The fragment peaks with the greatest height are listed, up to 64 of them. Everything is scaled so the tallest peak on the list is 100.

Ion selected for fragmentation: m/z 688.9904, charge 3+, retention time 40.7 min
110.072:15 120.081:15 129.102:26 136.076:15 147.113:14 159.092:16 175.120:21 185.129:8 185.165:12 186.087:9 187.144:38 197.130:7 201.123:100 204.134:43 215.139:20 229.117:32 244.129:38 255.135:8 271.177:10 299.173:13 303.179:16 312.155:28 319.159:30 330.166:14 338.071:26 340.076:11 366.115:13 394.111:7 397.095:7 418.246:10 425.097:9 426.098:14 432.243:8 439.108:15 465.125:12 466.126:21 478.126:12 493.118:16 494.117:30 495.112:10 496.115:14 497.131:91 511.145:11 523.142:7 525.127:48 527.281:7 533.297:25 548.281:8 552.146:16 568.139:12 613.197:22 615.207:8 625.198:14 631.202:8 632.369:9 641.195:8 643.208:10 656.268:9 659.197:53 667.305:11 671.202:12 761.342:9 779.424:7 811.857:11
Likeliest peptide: DITLTSTC[Trioxidation]EHHFVTIDGK
Confidence in the match: fairly high, 85%
Mods: trioxidation on C8; Formula: C87H137N23O33S; Theoretical neutral mass: 2063.9470 Da; Share of listed intensity explained: 34%; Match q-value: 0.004; Neutral mass: 2063.949 Da; Stretches of unproven order: D1-I2, S6-T7, C8-E9
Interpreted peaks: 110.072 is H immonium | 120.081 is F immonium | 129.102 is y1-H2O | 147.113 is y1 | 201.123 is a2 | 204.134 is y2 | 229.117 is b2 | 312.155 is b3-H2O | 319.159 is y3 | 330.166 is b3 | 432.243 is y4 | 527.281 is y9++ | 533.297 is y5 | 632.369 is y6 | 667.305 is y11++ | 761.342 is y13++ | 779.424 is y7 | 811.857 is y14++

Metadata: The proteins had been digested by trypsin. Instrument: Q Exactive (fragmentation by HCD).